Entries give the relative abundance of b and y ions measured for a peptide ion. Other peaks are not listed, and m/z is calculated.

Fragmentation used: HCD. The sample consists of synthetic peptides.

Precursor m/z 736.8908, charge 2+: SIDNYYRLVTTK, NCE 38
* 1326.669   5 (b11)
* 1272.658   93 (y10)
* 1225.621   14 (b10)
* 1157.631   44 (y9)
* 1124.573   24 (b9)
* 1043.588   30 (y8)
* 1025.505   43 (b8)
* 912.421   49 (b7)
* 880.525   51 (y7)
* 756.320   2 (b6)
* 717.462   20 (y6)
* 636.833   10 (y10²⁺)
* 593.257   14 (b5)
* 579.319   20 (y9²⁺)
* 562.790   2 (b9²⁺)
* 522.298   4 (y8²⁺)
* 513.256   2 (b8²⁺)
* 456.714   11 (b7²⁺)
* 448.277   14 (y4)
* 430.193   14 (b4)
* 349.208   72 (y3)
* 316.150   37 (b3)
* 248.160   92 (y2)
* 201.123   89 (b2)
* 147.113   100 (y1)

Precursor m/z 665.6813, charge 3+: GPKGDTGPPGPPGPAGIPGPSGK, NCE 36
* 1285.690   3 (y15)
* 1188.637   3 (y14)
* 1131.616   5 (y13)
* 1115.548   3 (b13)
* 1034.563   23 (y12)
* 961.474   2 (b11)
* 937.510   8 (y11)
* 880.489   8 (y10)
* 864.421   32 (b10)
* 807.400   3 (b9)
* 783.436   4 (y9)
* 712.399   6 (y8)
* 710.347   6 (b8)
* 691.875   3 (y16²⁺)
* 655.377   3 (y7)
* 643.349   1 (y15²⁺)
* 613.294   36 (b7)
* 566.311   32 (y13²⁺)
* 556.273   5 (b6)
* 542.293   100 (y6)
* 517.785   7 (y12²⁺)
* 481.241   2 (b11²⁺)
* 455.225   3 (b5)
* 445.241   9 (y5)
* 440.748   4 (y10²⁺)
* 432.714   4 (b10²⁺)
* 404.203   3 (b9²⁺)
* 388.219   12 (y4)
* 355.677   6 (b8²⁺)
* 340.198   2 (b4)
* 291.166   1 (y3)
* 283.176   3 (b3)
* 271.650   3 (y6²⁺)
* 204.134   4 (y2)
* 155.081   10 (b2)
* 147.113   2 (y1)

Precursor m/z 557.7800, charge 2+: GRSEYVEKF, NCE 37
* 949.474   10 (b8)
* 821.379   100 (b7)
* 692.336   75 (b6)
* 593.268   93 (b5)
* 475.241   1 (b8²⁺)
* 430.204   52 (b4)
* 423.224   4 (y3)
* 301.162   4 (b3)
* 297.138   2 (b5²⁺)
* 294.181   36 (y2)
* 214.130   8 (b2)
* 166.086   14 (y1)

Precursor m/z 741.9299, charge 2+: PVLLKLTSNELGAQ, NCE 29
* 1385.800   1 (y13)
* 1336.783   13 (b13)
* 1286.731   9 (y12)
* 1265.746   10 (b12)
* 1208.725   17 (b11)
* 1173.647   6 (y11)
* 1095.641   21 (b10)
* 1060.563   6 (y10)
* 966.598   4 (b9)
* 932.468   1 (y9)
* 852.555   3 (b8)
* 819.384   1 (y8)
* 765.523   12 (b7)
* 718.337   2 (y7)
* 668.895   12 (b13²⁺)
* 664.476   15 (b6)
* 633.377   26 (b12²⁺)
* 604.866   12 (b11²⁺)
* 551.392   11 (b5)
* 548.324   34 (b10²⁺)
* 517.262   3 (y5)
* 483.803   2 (b9²⁺)
* 423.297   27 (b4)
* 388.219   18 (y4)
* 310.213   59 (b3)
* 275.135   29 (y3)
* 218.114   33 (y2)
* 197.128   73 (b2)
* 147.076   100 (y1)

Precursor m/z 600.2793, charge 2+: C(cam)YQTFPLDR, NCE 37
* 1039.521   14 (y8)
* 876.457   77 (y7)
* 748.399   92 (y6)
* 647.351   53 (y5)
* 500.283   100 (y4)
* 452.160   17 (b3)
* 403.230   8 (y3)
* 324.101   29 (b2)
* 290.146   8 (y2)
* 250.645   9 (y4²⁺)
* 175.119   80 (y1)

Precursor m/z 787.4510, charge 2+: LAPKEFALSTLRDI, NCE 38
* 1389.774   17 (y12)
* 1292.721   21 (y11)
* 1164.626   100 (y10)
* 1035.583   79 (y9)
* 888.515   58 (y8)
* 870.508   2 (b8)
* 817.478   40 (y7)
* 757.424   4 (b7)
* 730.909   5 (y13²⁺)
* 704.394   48 (y6)
* 695.390   17 (y12²⁺)
* 686.387   14 (b6)
* 646.864   14 (y11²⁺)
* 617.362   12 (y5)
* 539.319   7 (b5)
* 516.314   7 (y4)
* 403.230   7 (y3)
* 185.128   8 (b2)
* 132.102   1 (y1)

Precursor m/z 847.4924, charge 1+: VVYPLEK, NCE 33
* 748.424   2 (y6)
* 701.387   2 (b6)
* 649.356   28 (y5)
* 486.292   100 (y4)
* 459.260   5 (b4)
* 389.239   8 (y3)
* 362.207   6 (b3)
* 276.155   22 (y2)
* 199.144   13 (b2)
* 147.113   2 (y1)